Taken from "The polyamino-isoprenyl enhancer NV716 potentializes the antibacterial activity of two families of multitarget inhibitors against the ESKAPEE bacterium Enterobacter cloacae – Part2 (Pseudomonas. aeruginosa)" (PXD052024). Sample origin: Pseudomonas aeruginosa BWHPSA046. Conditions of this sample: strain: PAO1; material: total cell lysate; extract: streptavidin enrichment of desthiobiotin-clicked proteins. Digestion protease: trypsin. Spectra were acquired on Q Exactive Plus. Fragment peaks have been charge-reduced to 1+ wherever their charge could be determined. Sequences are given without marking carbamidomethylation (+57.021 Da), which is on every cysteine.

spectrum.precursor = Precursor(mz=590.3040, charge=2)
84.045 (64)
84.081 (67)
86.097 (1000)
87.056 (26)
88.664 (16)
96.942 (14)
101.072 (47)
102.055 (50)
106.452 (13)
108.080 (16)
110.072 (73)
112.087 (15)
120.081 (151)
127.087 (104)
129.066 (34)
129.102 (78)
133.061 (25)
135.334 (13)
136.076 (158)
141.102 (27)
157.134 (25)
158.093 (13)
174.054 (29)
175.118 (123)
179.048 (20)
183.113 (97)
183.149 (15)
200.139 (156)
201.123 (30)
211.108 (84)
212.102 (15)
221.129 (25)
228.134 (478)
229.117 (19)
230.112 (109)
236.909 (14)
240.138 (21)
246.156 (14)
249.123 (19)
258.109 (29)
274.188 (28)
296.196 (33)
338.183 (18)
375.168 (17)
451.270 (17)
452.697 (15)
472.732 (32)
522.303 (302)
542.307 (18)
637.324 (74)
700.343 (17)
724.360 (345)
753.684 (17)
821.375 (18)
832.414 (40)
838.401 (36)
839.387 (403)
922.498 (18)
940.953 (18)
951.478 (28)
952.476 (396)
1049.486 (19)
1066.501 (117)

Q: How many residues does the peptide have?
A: Residues: 10.

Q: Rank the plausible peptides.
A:
- INIDSN[+0.9840]ALYR (0.99)

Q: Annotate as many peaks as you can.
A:
* 86.10 = Imm-L/I
* 87.06 = Imm-N
* 112.09 = Imm-R-17
* 136.08 = Imm-Y
* 158.09 = y1-17
* 175.12 = y1
* 200.14 = a2
* 201.12 = int. ID-28
* 211.11 = b2-17
* 228.13 = b2
* 229.12 = int. ID
* 338.18 = y2
* 451.27 = y3
* 522.30 = y4
* 637.32 = y5
* 724.36 = y6
* 821.38 = y7-18
* 839.39 = y7
* 952.48 = y8
* 1049.49 = y9-17
* 1066.50 = y9

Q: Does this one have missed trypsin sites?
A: Zero.

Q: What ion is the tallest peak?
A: The ion Imm-L/I gives the peak at m/z 86.097; it corresponds to the immonium ion of leucine or isoleucine.

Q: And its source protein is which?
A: Succinate--CoA ligase [ADP-forming] subunit beta (sucC, P53593), residues 216 to 225.

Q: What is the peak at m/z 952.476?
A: The ion at m/z 952.476 is y8, corresponding to the last 8 residues (IDSNALYR), charge 1+.